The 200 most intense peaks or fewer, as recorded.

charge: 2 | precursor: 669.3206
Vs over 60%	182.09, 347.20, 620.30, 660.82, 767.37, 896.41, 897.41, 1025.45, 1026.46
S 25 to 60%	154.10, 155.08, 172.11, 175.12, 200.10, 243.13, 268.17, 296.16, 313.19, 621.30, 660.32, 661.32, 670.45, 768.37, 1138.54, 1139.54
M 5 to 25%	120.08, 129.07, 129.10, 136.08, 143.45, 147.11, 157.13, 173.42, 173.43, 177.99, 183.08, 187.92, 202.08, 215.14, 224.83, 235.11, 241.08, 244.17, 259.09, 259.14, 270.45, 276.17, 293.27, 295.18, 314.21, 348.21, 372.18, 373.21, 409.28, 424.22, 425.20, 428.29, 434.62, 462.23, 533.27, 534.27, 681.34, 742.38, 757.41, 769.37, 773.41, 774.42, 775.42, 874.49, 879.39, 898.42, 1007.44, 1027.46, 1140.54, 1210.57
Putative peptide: QAIEEFSADATR
P(correct): 0.99
Alternatives: none in contention
Modifications: none
Monoisotopic mass: 1336.6259 Da
Backbone bonds with an ion: 10 of 11
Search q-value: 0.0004
Neutral mass: 1336.627 Da
Ions assigned:
mz,ion
120.08,immonium F
172.11,a2
175.12,y1
182.09,b2-H2O
183.08,b2-NH3
200.10,b2
215.14,int(IE-CO)
235.11,int(FS)
241.08,int(EE-H2O)
243.13,int(IE)
259.09,int(EE)
259.14,y2-NH3
276.17,y2
295.18,b3-H2O
296.16,b3-NH3
313.19,b3
347.20,y3
348.21,y3 M+1
372.18,int(IEE)
424.22,b4-H2O
425.20,b4-NH3
462.23,y4
533.27,y5
534.27,y5 M+1
620.30,y6
621.30,y6 M+1
660.32,p-H2O^2+
767.37,y7
768.37,y7 M+1
769.37,y7 M+2
879.39,y8-NH3
896.41,y8
897.41,y8 M+1
898.42,y8 M+2
1007.44,y9-H2O
1025.45,y9
1026.46,y9 M+1
1027.46,y9 M+2
1138.54,y10
1139.54,y10 M+1
1140.54,y10 M+2

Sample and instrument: Proteins were subjected to digestion with trypsin. The fragmentation method was HCD, and the measurements were made on Orbitrap Fusion.